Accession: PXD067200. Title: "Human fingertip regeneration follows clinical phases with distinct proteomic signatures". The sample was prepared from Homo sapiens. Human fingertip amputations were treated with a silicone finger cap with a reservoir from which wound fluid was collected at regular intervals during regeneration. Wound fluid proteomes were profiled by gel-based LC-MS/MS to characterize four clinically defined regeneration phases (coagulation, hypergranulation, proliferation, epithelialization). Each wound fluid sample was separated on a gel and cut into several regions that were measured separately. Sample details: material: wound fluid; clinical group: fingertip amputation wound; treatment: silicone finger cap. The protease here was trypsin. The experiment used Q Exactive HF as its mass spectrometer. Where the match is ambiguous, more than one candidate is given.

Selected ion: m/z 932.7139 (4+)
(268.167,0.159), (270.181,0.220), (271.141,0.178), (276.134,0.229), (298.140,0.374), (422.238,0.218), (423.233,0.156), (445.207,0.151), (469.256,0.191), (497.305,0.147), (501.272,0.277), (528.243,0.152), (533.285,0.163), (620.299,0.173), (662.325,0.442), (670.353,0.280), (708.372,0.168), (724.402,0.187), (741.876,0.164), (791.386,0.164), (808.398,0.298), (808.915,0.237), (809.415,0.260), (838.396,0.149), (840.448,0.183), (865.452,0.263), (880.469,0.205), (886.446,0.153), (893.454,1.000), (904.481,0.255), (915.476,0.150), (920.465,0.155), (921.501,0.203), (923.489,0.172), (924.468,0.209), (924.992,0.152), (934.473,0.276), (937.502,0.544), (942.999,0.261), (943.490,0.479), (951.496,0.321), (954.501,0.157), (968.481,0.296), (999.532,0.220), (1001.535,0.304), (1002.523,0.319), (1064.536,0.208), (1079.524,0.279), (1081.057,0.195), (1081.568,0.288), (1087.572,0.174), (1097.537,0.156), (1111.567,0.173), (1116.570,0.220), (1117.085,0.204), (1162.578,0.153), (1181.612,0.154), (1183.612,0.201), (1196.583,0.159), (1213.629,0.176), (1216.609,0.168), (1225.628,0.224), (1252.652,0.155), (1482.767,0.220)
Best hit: FQSSAVM[+15.9949]ALQEASEAYLVGLFEDTNLC[+57.0215]AIHAK[+42.0470]R
P(correct): 30%
Matched peaks: 808.915 y(13)²⁺; 865.452 y(14)²⁺; 943.490 y(16)²⁺; 1081.568 y(18)²⁺; 1117.085 y(19)²⁺; 1181.612 y(20)²⁺; 276.134 b(2); 620.299 b(6); 1079.524 b(10); 880.469 y(7)-NH3; 934.473 y(16)-H2O²⁺; 1216.609 y(21)-NH3²⁺; 809.415 y(13)²⁺+i